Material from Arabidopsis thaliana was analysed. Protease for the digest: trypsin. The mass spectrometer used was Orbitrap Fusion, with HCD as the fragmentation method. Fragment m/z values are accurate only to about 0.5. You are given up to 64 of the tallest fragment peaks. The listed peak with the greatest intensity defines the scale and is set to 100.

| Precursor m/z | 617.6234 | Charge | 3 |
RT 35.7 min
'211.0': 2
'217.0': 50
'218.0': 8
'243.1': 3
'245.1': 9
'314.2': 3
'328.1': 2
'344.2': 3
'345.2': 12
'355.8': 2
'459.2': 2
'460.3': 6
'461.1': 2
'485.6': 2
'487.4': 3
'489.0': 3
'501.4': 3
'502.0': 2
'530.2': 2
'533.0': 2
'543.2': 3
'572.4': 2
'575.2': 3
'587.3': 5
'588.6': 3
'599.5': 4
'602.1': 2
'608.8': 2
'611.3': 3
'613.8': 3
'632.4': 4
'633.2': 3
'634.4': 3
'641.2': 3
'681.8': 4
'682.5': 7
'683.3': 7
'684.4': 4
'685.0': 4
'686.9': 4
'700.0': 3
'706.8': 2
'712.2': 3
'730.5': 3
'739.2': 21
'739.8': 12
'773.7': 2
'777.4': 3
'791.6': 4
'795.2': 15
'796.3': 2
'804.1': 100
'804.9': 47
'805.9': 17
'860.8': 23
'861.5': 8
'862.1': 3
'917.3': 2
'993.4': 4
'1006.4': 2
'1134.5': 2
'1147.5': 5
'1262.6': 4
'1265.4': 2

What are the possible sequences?
MIEDVNRSETTDDGLR
Match confidence: 99%

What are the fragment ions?
804.1 = y14++ | 217.0 = a2+ | 860.8 = y15++ | 739.2 = y13++ | 795.2 = y14-H2O++ or y14-NH3++ | 345.2 = y3+ | 245.1 = b2+ | 460.3 = y4+ | 681.8 = y12++ | 632.4 = y11++ | 993.4 = y9+ | 777.4 = y7+ | 461.1 = y4+ 13C

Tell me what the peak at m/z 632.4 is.
What appears at m/z 632.4 is y11++, namely the last 11 residues (NRSETTDDGLR), charge 2+.

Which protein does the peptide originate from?
Probable inactive receptor kinase At2g26730 (At2g26730, O48788), residues 615 to 630.

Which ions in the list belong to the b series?
b2.

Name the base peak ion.
The ion y14++ gives the peak at m/z 804.1; it corresponds to the last 14 residues (EDVNRSETTDDGLR), charge 2+.